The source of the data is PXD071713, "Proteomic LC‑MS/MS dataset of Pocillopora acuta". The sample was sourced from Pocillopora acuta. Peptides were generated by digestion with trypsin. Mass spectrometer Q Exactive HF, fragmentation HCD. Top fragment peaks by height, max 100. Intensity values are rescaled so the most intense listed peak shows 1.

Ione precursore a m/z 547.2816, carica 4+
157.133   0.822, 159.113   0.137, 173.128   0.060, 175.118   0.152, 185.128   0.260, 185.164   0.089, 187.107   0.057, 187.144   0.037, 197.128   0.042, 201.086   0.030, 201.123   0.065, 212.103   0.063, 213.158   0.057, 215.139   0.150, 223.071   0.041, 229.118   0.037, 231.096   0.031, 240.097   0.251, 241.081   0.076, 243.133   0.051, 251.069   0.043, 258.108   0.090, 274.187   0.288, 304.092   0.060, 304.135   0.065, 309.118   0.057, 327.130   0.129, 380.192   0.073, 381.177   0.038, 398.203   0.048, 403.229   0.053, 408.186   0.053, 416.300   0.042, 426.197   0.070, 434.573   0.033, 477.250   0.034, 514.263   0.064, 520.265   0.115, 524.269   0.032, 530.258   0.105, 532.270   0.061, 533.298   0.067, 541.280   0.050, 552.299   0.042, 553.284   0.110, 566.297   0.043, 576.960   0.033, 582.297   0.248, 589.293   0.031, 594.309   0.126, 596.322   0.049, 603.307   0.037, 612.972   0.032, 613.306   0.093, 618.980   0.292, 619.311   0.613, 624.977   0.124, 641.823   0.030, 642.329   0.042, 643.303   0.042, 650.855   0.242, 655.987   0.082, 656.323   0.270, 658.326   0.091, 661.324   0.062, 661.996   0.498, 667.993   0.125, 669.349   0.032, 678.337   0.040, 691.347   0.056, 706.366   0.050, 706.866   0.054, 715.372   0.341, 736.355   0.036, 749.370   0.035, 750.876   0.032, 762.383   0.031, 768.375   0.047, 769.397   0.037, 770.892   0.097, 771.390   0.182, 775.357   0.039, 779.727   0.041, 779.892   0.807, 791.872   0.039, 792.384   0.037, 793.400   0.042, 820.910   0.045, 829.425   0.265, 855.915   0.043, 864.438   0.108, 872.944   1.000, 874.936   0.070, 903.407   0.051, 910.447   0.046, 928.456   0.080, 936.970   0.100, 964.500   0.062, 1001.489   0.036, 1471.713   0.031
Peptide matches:
1) ALEQSVEELKRQNEEEVR (99%)
Modified residues: none | Calculated monoisotopic mass: 2185.0975 Da | Bond coverage: 15 of 17 | Neutral mass: 2185.097 Da | Residues whose order the peaks leave open: A1-L2, N13-E14
Identified fragments: a2 (157.13); int SV-CO (159.11); y1 (175.12); b2 (185.13); int SV (187.11); int VE-CO (201.12); int LE-CO (215.14); int VE (229.12); int EQ-H2O (240.10); int LE (243.13); int EQ (258.11); y2 (274.19); y3 (403.23); y11+++ (477.25); y4-H2O (514.26); y12+++ (520.27); y8++ (530.26); y4 (532.27); y13+++ (553.28); y14+++ (582.30); y9++ (594.31); y15+++ (624.98); y10-NH3++ (642.33); y5-H2O (643.30); y10++ (650.86); y16+++ (667.99); y11-H2O++ (706.37); y11-NH3++ (706.87); y11++ (715.37); y12-H2O++ (770.89); y6 (775.36); y12++ (779.89); y13-NH3++ (820.91); y13++ (829.43); y14-NH3++ (864.44); y14++ (872.94); y7 (903.41); y15-NH3++ (928.46); y15++ (936.97); y16++ (1001.49)